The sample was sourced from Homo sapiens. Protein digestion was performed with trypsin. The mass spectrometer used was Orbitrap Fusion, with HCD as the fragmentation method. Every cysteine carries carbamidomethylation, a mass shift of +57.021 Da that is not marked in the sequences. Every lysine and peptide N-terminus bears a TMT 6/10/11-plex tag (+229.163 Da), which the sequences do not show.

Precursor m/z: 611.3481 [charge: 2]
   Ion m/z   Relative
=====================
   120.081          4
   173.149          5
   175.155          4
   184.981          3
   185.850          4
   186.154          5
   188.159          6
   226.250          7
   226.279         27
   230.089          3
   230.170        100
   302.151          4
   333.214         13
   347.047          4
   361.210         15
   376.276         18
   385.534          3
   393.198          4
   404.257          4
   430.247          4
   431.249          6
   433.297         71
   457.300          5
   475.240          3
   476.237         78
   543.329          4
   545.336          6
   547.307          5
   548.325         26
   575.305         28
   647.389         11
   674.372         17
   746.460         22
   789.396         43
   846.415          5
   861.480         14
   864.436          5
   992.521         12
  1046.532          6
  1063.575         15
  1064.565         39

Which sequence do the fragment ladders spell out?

Taking the precursor at m/z 611.3481 with its charge of 2+, we get a neutral mass of 1220.682 Da.

Starting from water plus a proton (19.018), the y series reads from the C-terminus:
y1 376.276: +357.258 = K(+229.16)
y2 433.297: +57.021 = G
y3 548.325: +115.028 = D
y4 647.389: +99.064 = V
y5 746.460: +99.071 = V
y6 861.480: +115.020 = D
Spacing between the final y ion and MH+: 360.21 = M with the terminal +229.16

b ladder (N-terminus first), start = proton (1.007):
b1 361.210: +360.203 = M with the terminal +229.16
b2 476.237: +115.027 = D
b3 575.305: +99.068 = V
b4 674.372: +99.067 = V
b5 789.396: +115.024 = D
b6 846.415: +57.019 = G
Difference between MH+ less water and the last b ion: 357.26 = K(+229.16)

The peptide in the match is MDVVDGK, at 1220.684 Da by calculation.

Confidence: 0.99
Identified fragments: 376.276: y1; 433.297: y2; 548.325: y3; 647.389: y4; 746.460: y5; 861.480: y6; 431.249: y6++; 361.210: b1; 476.237: b2; 575.305: b3; 674.372: b4; 789.396: b5; 846.415: b6; 333.214: a1; 547.307: a3; 230.170: tag ion